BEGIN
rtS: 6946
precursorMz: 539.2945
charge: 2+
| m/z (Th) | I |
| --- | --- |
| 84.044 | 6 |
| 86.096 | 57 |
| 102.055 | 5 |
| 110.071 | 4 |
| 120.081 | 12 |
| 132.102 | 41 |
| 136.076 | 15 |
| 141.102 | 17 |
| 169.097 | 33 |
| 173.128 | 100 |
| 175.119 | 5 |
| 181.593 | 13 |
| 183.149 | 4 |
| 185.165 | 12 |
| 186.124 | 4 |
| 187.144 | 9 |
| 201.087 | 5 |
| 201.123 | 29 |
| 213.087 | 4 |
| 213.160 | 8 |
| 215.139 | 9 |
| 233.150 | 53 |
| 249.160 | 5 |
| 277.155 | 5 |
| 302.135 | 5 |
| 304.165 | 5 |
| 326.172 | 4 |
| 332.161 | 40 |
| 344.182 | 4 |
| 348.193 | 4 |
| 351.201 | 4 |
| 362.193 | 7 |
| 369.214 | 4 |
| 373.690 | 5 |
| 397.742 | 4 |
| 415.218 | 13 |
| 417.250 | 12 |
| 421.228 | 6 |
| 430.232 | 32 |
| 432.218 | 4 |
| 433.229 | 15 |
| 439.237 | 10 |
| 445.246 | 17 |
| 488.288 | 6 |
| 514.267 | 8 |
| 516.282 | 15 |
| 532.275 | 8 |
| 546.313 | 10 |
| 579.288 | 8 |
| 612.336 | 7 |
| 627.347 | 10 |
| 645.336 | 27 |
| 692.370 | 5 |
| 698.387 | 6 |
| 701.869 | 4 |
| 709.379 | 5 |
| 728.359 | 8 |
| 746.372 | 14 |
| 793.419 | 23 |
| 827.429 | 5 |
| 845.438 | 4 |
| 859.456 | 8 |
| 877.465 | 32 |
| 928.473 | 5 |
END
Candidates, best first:
- SIPAYLAETL [99%]
Modifications: none; Molecular formula: C50H80N10O16; Protein: Annexin A5 (ANXA5, P08758); Position in protein: 246-255; Termini: one end was not made by the enzyme; Order taken from the database: S1-I2, P3-A4
Peak labels: 132.102 is y1 +L; 233.150 is y2 +T; 362.193 is y3 +E; 433.229 is y4 +A; 546.313 is y5 +L; 709.379 is y6 +Y; 877.465 is y8 +PA; 201.123 is b2 +SI; 369.214 is b4 +PA; 532.275 is b5 +Y; 845.438 is b8 +LAE; 215.139 is y2-H2O; 344.182 is y3-H2O; 415.218 is y4-H2O; 859.456 is y8-H2O; 351.201 is b4-H2O; 514.267 is b5-H2O; 627.347 is b6-H2O; 698.387 is b7-H2O; 827.429 is b8-H2O; 928.473 is b9-H2O; 173.128 is a2; 141.102 is int(PA-CO); 169.097 is int(PA); 201.087 is int(AE); 249.160 is int(YL-CO); 277.155 is int(YL); 302.135 is int(AET); 332.161 is int(PAY); 348.193 is int(AYL); 445.246 is int(IPAY); 516.282 is int(PAYLA); 84.044 is E-H2O immonium; 86.096 is L/I immonium; 102.055 is E immonium; 136.076 is Y immonium

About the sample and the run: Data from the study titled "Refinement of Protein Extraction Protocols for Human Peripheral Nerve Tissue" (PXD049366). This sample is of Homo sapiens origin. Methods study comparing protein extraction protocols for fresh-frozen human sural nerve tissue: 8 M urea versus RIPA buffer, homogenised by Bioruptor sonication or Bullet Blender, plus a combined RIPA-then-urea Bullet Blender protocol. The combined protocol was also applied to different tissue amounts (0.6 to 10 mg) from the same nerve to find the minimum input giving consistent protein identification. Experimental condition: material: sural nerve tissue, fresh frozen; extract: RIPA buffer then 8 M urea, Bullet Blender; dose: 4700 µg tissue. The digesting enzyme was trypsin. Run on Orbitrap Eclipse, fragmented with HCD.